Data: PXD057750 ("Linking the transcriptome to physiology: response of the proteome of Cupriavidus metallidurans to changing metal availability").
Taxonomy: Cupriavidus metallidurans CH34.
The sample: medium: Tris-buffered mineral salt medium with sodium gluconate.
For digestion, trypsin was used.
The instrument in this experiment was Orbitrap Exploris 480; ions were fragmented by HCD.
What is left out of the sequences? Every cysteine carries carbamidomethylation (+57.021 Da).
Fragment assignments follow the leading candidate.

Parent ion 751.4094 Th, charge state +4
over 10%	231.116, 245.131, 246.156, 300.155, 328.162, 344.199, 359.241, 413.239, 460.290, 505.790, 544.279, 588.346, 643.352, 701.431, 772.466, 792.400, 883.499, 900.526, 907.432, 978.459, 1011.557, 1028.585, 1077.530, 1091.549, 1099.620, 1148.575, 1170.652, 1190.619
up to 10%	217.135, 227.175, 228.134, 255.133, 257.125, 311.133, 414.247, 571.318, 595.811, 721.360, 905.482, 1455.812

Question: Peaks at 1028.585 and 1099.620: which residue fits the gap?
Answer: With a residue mass of 71.037, alanine (A) matches the gap of 71.035.

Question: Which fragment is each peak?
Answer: int LM-CO 217.135, int LL 227.175, int GLG 228.134, int MV 231.116, int LM 245.131, y2 246.156, int QQ 257.125, b3 300.155, int AQQ 328.162, int LMV 344.199, y3 359.241, b4 413.239, y4 460.290, y9-H2O(2+) 505.790, b5 544.279, y5-NH3 571.318, y5 588.346, b6 643.352, y6 701.431, y7 772.466, y8-NH3 883.499, y8 900.526, y9-NH3 1011.557, y9 1028.585, y10 1099.620, y11 1170.652

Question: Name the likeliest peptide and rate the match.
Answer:
#1 DALLMVLADGLGGHALGEVAAQQALQTLAR, probability 99%

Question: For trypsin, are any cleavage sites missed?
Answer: No site was missed.

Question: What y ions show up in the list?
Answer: y2, y3, y4, y5, y6, y7, y8, y9, y10 and y11.

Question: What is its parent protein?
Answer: Serine/threonine protein phosphatase (Rmet_0853, Q1LQ37), residues 28 to 57.

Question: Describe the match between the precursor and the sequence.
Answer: A theoretical m/z of 751.4077 puts the error at +2.2 ppm.